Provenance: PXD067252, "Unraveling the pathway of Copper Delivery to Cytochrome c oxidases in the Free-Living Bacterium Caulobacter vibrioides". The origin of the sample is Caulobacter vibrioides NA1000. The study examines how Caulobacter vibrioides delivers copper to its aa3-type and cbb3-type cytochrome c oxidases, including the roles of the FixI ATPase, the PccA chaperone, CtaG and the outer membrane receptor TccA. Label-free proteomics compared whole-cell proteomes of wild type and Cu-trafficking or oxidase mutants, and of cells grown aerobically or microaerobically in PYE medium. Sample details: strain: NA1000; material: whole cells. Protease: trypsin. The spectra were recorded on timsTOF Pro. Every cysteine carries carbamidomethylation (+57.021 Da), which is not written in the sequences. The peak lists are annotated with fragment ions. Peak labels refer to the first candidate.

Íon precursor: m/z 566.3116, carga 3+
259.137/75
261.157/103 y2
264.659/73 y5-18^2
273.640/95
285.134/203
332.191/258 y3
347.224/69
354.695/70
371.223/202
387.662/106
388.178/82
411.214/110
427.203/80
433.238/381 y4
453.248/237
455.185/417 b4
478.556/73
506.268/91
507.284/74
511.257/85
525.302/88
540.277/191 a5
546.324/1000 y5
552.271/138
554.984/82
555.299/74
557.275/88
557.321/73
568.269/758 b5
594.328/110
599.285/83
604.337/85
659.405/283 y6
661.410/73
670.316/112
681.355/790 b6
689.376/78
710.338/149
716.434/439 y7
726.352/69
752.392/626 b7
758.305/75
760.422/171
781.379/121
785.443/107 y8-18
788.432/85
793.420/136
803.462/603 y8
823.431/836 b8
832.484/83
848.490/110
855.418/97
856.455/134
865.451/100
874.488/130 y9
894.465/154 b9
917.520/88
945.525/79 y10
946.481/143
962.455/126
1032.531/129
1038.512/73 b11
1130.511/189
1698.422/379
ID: STEHILAAASGLITANK [secure, 99%]
Modified residues: none; Calculated monoisotopic mass: 1695.9155 Da; Precursor error: -1.5 ppm; Cleavages seen: 12 of 16; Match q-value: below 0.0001; Source protein: DNA 3'-5' helicase (uvrD, A0A0H3C7U0); Position in protein: 321-337; Protein's organism: Caulobacter vibrioides; Observed mass: 1695.913 Da; Order not fixed by the main ion series: S1-H4, N16-K17